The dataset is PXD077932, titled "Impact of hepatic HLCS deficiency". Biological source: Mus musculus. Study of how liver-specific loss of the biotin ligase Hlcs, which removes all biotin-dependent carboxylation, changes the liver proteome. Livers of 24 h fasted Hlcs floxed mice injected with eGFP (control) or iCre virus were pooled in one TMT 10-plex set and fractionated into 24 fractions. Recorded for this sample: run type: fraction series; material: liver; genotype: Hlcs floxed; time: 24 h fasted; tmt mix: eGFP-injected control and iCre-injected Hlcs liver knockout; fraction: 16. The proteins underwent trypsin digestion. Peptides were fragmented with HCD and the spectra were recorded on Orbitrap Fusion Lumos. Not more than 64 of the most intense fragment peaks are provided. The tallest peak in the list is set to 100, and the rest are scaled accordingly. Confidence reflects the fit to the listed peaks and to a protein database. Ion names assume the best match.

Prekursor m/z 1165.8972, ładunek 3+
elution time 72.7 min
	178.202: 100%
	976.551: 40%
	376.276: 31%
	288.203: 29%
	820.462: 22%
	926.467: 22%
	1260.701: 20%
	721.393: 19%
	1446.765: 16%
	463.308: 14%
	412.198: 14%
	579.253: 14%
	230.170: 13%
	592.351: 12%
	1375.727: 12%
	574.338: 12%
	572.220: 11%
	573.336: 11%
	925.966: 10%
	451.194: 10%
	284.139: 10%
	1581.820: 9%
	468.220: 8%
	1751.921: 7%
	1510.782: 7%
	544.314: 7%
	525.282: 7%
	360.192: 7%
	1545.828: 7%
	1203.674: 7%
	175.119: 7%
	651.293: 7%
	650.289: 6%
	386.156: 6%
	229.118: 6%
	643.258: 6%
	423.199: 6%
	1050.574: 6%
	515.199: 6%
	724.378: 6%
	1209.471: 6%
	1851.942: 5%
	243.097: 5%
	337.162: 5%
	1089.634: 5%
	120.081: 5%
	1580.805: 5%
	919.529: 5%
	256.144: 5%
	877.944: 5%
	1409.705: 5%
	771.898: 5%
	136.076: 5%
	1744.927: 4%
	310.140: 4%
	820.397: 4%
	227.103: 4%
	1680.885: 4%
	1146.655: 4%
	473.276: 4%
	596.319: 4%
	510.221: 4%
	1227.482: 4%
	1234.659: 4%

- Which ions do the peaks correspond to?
  y1 +K(tmt): 376.276
y2 +S: 463.308
y3 +E: 592.351
y4 +E: 721.393
y5 +V: 820.462
y6 +V: 919.529
y7 +G: 976.551
y8 +I: 1089.634
y9 +G: 1146.655
y10 +G: 1203.674
y11 +G: 1260.701
y12 +D: 1375.727
y13 +A: 1446.765
y14 +V: 1545.828
y16 +AQ: 1744.927
b11: 1227.482
y3-H2O: 574.338
b11-H2O: 1209.471
internal PWQ: 412.198
internal PWQL: 525.282
internal PWQLA: 596.319
internal PWQLAQ: 724.378
immonium Y: 136.076
cleaved tag: 230.170

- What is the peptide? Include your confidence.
  M(ox)NEDTGTDYLAPWQLAQVADGGGIGVVEESK(tmt) 0.99

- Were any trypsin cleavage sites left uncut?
  Count: 0.